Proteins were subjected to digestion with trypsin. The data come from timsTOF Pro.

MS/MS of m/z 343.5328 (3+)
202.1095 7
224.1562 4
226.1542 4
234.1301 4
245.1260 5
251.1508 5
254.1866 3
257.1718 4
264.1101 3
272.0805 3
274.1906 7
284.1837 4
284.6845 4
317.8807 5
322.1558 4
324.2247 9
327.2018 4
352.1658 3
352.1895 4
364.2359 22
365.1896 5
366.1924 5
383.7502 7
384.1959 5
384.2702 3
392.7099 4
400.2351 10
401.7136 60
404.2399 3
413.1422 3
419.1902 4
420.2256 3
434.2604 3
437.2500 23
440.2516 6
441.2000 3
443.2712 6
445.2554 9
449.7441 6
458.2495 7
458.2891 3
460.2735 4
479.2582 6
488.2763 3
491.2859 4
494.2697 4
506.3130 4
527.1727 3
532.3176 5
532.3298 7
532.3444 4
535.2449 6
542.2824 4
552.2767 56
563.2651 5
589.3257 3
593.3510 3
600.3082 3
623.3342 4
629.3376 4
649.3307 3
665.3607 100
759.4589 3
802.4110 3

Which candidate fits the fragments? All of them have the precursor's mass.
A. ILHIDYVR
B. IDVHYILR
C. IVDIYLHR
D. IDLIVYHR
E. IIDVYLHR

Option A. Matches among the b and y ions: 8 for A, 1 for B, 1 for C, 1 for D and 3 for E.

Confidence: 99%
Peak assignments:
251.1508 LH internal
274.1906 y2+
364.2359 b3+
392.7099 y6-H2O++
401.7136 y6++
420.2256 y3-NH3+
437.2500 y3+
449.7441 y7-NH3++
458.2495 y7++
479.2582 LHID internal
535.2449 y4-NH3+
552.2767 y4+
665.3607 y5+
802.4110 y6+